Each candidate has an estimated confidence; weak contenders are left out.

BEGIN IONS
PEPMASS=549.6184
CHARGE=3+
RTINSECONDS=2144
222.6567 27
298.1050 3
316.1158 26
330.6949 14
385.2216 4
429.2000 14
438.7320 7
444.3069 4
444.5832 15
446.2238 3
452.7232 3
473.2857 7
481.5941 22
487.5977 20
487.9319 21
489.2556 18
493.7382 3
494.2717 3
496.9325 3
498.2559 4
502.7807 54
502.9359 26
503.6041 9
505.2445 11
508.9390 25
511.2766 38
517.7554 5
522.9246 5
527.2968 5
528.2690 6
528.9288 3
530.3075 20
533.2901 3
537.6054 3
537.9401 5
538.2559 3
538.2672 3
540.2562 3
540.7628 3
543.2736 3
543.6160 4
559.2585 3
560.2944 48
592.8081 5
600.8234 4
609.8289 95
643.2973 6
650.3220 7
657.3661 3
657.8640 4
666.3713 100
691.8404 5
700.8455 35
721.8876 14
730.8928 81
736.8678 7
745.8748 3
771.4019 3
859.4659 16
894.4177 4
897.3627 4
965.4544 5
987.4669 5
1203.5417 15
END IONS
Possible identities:
* DAELVDKSETDLRR 0.99
Mods: none | Elemental formula: C67H115N21O27 | Monoisotopic mass: 1645.8271 Da | Matched intensity: 69% | Backbone bonds with an ion: 10 of 13 | Protein match: Chromodomain-helicase-DNA-binding protein 1 (Chd1, P40201) | Protein's organism: Mus musculus
Annotated peaks: y11^2 (666.3713), y10^2 (609.8289), y12^2 (730.8928), y8^2 (502.7807), y9^2 (560.2944), y13^3 (511.2766), y3^2 (222.6567), b3 (316.1158), y12^3 iso1 (487.9319), y12^3 (487.5977), b11 (1203.5417), y11^3 (444.5832), b4 (429.2000), y5^2 (330.6949), y12-H2O^2 (721.8876), b13^2 (736.8678), y7^2 (438.7320), b6 (643.2973), b5 (528.2690), b9 (987.4669), y3 (444.3069), y11-NH3^2 (657.8640), internal DLR (385.2216), y10-H2O^2 (600.8234), prec-H2O^3 (543.6160), y11-H2O^2 (657.3661), y8-NH3^2 (494.2717), internal KSET (446.2238), b3-H2O (298.1050)

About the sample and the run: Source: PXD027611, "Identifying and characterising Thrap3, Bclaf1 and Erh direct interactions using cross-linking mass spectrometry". Species: Mus musculus. The sample: strain: mouse embryonic stem cells; material: nuclear extract; treatment: DSSO cross-linking; extract: anti-ARID1A immunoprecipitation, high-pH reversed-phase fractionated. Protease used: trypsin. How were the spectra acquired? On Orbitrap Fusion Lumos, using CID.